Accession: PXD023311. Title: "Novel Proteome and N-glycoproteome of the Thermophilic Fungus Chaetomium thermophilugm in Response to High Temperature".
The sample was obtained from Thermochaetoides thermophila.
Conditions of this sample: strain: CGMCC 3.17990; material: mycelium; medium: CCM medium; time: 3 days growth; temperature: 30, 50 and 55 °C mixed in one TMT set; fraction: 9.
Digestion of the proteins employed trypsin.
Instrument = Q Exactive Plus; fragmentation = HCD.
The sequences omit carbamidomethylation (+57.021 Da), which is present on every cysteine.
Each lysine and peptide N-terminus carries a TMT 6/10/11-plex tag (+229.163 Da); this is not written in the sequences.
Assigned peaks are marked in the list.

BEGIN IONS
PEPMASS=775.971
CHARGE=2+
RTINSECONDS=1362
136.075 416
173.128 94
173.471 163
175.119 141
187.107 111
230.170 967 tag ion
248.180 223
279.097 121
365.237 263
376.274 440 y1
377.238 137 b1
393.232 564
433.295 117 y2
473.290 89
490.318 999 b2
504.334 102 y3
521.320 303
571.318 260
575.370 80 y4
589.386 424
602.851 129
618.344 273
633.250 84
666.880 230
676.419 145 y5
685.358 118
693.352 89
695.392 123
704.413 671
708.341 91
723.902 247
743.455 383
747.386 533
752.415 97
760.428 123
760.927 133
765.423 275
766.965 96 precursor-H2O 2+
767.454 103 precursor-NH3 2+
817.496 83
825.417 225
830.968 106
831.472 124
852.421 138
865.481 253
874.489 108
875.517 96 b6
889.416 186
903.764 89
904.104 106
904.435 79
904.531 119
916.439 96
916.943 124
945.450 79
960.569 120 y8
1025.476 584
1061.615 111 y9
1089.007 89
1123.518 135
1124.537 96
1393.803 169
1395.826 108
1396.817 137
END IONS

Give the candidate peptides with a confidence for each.
* FLTGQVTAAGK - 0.90